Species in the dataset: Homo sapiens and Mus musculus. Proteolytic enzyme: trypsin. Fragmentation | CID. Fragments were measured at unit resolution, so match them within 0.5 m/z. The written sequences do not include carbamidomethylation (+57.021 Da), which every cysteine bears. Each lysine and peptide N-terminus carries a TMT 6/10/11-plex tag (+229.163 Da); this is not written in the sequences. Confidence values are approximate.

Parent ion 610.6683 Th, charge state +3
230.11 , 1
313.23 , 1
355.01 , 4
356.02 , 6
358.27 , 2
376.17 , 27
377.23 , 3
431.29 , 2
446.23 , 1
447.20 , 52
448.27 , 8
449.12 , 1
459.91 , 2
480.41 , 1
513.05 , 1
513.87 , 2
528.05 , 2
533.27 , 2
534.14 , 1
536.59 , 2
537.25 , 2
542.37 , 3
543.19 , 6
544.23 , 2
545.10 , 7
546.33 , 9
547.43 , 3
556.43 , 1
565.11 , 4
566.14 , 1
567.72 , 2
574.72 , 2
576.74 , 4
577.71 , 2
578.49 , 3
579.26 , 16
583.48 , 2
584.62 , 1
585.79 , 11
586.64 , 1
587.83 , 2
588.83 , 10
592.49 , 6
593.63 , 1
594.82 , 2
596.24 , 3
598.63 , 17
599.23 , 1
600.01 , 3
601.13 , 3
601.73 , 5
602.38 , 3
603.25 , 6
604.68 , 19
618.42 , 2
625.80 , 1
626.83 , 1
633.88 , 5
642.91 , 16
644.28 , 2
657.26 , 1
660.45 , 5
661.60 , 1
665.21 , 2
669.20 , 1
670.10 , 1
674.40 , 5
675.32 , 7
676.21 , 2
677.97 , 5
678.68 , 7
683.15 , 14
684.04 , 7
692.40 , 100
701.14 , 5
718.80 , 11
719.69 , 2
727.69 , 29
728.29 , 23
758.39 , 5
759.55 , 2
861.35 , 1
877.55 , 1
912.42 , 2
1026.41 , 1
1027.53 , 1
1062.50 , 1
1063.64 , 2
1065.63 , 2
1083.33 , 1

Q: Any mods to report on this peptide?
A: No reportable modification.

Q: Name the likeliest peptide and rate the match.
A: GAGGAGTGPGGGGSGGVAK
How sure: 0.99

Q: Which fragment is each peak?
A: 376.17 y1, 377.23 y1 iso1, 431.29 y8^2, 447.20 y2, 448.27 y2 iso1, 542.37 b13^2, 543.19 b5, 544.23 b5 iso1, 546.33 y3, 547.43 y3 iso1, 576.74 b14-H2O^2, 585.79 b14^2, 603.25 y4, 604.68 precursor-H2O^3, 642.91 b16^2, 660.45 y5, 661.60 y5 iso1, 683.15 b17-H2O^2 or b7-H2O, 692.40 b17^2, 701.14 b7, 718.80 b18-H2O^2, 727.69 b18^2 or y17-H2O^2, 758.39 b8, 759.55 b8 iso1